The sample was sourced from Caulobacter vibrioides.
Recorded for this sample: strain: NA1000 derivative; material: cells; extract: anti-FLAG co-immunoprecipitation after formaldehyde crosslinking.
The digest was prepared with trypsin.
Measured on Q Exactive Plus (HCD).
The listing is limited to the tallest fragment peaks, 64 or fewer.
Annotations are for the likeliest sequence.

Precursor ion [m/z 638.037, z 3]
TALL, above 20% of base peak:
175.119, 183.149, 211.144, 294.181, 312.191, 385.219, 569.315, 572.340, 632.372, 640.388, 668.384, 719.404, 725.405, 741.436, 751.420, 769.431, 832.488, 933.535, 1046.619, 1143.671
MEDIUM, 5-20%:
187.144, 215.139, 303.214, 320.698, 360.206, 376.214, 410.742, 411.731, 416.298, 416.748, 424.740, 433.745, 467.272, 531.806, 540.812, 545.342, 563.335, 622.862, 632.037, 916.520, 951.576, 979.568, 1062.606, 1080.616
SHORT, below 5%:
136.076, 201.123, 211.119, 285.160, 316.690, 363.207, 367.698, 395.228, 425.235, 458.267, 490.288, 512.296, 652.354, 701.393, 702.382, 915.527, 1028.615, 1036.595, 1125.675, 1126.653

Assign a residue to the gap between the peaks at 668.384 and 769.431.
A gap of 101.047 fits threonine (T), residue mass 101.048.

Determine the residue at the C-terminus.
Arginine, symbol R.

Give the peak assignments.
* 719.404 = y6
* 769.431 = b8
* 933.535 = y8
* 668.384 = b7
* 832.488 = y7
* 1143.671 = y10
* 632.372 = y5
* 751.420 = b8-H2O
* 385.219 = b8^2
* 183.149 = int PL-CO
* 569.315 = b6
* 312.191 = int TPL
* 175.119 = y1
* 294.181 = int TPL-H2O
* 741.436 = a8
* 572.340 = y10^2
* 640.388 = a7
* 211.144 = int PL
* 1046.619 = y9
* 376.214 = b8-H2O^2
* 979.568 = b10
* 1062.606 = b11-H2O
* 187.144 = int LT-CO
* 1080.616 = b11
* 424.740 = b9-H2O^2
* 467.272 = y8^2
* 563.335 = y10-H2O^2
* 433.745 = b9^2
* 416.298 = y3
* 360.206 = y6^2
* 540.812 = b11^2
* 416.748 = y7^2
* 951.576 = a10
* 545.342 = y4
* 215.139 = int LT
* 622.862 = y11^2
* 531.806 = b11-H2O^2
* 303.214 = y2
* 632.037 = prec-H2O^3
* 915.527 = y8-H2O
* 425.235 = b9-NH3^2
* 1126.653 = y10-NH3
* 201.123 = int VT
* 316.690 = y5^2
* 702.382 = y6-NH3
* 701.393 = y6-H2O
* 458.267 = y8-H2O^2
* 211.119 = b2-NH3
* 512.296 = b5
* 1028.615 = y9-H2O
* 285.160 = b6^2
* 490.288 = b10^2

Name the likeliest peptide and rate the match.
ARLNGGVTPLTLSSELKR
Confidence: confident
Runners-up: none

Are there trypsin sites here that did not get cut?
The peptide has 2, after R2 and K17.

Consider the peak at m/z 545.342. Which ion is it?
m/z 545.342: y4, the last 4 residues (ELKR), charge 1+.

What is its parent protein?
Soluble lytic murein transglycosylase SdpA (sdpA, A0A0H3C7P1), residues 663 to 680.

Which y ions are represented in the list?
y1, y2, y3, y4, y5, y6, y7, y8, y9, y10 and y11.